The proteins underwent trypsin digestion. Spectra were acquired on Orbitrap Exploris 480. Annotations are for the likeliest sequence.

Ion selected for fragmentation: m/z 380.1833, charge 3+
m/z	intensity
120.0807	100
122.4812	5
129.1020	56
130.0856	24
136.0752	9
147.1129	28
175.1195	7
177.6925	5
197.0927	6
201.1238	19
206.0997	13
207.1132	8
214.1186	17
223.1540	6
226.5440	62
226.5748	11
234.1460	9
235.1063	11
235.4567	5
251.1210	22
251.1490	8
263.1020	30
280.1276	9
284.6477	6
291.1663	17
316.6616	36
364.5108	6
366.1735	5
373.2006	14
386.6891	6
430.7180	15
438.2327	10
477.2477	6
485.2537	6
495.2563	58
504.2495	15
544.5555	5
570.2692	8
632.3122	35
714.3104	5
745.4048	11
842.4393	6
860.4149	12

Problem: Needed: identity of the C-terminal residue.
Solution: Lysine (K).

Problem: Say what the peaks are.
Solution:
* 147.11 = y1 +K
* 234.15 = y2 +S
* 291.17 = y3 +G
* 438.23 = y4 +F
* 495.26 = y5 +G
* 632.31 = y6 +H
* 316.66 = y6^2+
* 745.40 = y7 +L
* 373.20 = y7^2+
* 860.41 = y8 +D
* 430.72 = y8^2+
* 504.25 = y9^2+ +F
* 129.10 = y1-H2O
* 130.09 = y1-NH3
* 477.25 = y5-H2O
* 251.12 = a2
* 223.15 = internal-LH-CO
* 235.11 = internal-FD-CO
* 251.15 = internal-LH
* 263.10 = internal-FD
* 120.08 = Imm-F

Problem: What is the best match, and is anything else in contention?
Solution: MFDLHGFGSK - 99%

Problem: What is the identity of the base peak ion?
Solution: mz=120.0807; ion=Imm-F; description=the immonium ion of phenylalanine

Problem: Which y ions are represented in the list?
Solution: y1, y2, y3, y4, y5, y6, y7, y8 and y9.

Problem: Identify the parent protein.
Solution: Glycosyltransferase (Ferpe_0107, H9U9S6), residues 66 to 75.

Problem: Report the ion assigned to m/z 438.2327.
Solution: At m/z 438.2327: y4, corresponding to the last 4 residues (FGSK), charge 1+.